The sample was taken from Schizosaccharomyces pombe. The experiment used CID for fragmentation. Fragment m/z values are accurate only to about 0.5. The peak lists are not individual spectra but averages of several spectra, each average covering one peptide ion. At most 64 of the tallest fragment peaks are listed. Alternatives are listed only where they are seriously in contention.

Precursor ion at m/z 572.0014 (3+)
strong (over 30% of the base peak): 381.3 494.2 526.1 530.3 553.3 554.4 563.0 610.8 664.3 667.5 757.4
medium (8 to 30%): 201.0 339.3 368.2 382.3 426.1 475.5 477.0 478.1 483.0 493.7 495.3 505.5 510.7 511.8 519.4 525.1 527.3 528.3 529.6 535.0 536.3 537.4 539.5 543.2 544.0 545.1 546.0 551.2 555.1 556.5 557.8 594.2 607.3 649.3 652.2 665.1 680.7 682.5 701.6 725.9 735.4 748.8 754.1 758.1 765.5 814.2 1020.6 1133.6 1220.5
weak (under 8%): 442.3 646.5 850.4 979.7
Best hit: SIPIQLLDVAGLIPGAH (confidence 99%)
Chemical formula: C79H132N20O22; Calculated monoisotopic mass: 1712.9825 Da; Explained intensity: 44%; Protein: Uncharacterized GTP-binding protein C428.15 (SPBC428.15, O94362); Protein positions: 76-92; Protein's organism: Schizosaccharomyces pombe; Order not fixed by the main ion series: P3-L7, D8-V9, P14-H17
Peak annotations: y4 381.3; y5 494.2; y6 607.3; y7 664.3; y8 735.4; y8²⁺ 368.2; y10²⁺ 475.5; y15²⁺ 757.4; y16²⁺ 814.2; b2 201.0; b7 765.5; b9 979.7; b10²⁺ 526.1; b12²⁺ 610.8; b13²⁺ 667.5; y7-H2O 646.5; b6 or y13²⁺ 652.2; y4 13C 382.3; y5 13C 495.3